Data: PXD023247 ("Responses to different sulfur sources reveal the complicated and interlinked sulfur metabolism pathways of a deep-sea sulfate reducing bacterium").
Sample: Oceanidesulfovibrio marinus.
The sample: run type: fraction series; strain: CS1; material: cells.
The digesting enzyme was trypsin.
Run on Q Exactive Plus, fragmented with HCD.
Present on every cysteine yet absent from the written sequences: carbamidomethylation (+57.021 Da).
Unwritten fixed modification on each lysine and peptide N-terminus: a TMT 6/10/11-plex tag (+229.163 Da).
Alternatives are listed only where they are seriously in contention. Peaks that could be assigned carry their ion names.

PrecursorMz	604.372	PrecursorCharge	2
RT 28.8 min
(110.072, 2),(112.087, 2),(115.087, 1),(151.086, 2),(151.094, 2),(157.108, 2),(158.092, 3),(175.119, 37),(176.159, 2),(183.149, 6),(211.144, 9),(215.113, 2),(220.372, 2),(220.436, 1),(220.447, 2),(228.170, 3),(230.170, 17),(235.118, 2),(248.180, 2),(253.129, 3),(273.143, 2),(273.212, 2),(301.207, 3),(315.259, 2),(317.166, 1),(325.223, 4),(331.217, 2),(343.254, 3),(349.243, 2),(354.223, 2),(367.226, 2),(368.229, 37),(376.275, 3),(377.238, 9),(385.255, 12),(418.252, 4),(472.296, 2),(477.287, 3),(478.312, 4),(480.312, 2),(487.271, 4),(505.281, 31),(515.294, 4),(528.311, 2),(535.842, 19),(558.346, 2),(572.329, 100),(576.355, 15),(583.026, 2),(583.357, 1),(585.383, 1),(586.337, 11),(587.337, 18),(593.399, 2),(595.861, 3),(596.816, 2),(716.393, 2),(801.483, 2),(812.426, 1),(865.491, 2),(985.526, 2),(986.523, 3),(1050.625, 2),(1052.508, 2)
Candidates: none found
Observed mass: 1206.729 Da